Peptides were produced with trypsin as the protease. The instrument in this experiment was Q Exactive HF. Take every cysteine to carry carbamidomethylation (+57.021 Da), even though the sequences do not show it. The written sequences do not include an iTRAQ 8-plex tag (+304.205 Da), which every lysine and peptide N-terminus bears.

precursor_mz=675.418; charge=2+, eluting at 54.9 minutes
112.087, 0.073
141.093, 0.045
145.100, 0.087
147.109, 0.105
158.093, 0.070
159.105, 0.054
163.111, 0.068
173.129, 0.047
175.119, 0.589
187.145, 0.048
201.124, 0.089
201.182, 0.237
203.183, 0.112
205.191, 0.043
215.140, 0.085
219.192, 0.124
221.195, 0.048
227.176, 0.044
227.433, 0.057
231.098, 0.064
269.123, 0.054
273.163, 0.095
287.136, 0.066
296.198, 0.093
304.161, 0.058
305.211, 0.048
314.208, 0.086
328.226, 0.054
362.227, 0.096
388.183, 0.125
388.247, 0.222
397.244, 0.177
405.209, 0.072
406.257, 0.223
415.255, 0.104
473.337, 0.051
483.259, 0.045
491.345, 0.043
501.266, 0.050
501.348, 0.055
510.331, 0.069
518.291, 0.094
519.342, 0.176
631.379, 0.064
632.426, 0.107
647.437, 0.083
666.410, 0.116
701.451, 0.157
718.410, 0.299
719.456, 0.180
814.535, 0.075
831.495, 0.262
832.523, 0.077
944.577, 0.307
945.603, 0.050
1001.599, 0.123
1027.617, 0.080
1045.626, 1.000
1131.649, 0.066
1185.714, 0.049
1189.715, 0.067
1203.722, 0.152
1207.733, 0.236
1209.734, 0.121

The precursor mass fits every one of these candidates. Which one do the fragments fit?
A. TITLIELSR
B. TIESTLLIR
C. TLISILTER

The answer is C. Matched b and y ions: 5 for A, 5 for B and 12 for C.

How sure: 99%
Identified fragments: 112.087 is imm. R-NH3 | 158.093 is y1-NH3 | 175.119 is y1 | 287.136 is y2-NH3 | 296.198 is internal LIS-H2O | 304.161 is y2 | 305.211 is intact tag | 314.208 is internal LIS | 388.183 is y3-NH3 | 405.209 is y3 | 406.257 is b1 | 415.255 is internal SILT | 491.345 is a2 | 501.266 is y4-NH3 | 518.291 is y4 | 519.342 is b2 | 631.379 is y5 | 632.426 is b3 | 666.410 is precursor-H2O++ | 701.451 is b4-H2O | 718.410 is y6 | 719.456 is b4 | 814.535 is b5-H2O | 831.495 is y7 | 944.577 is y8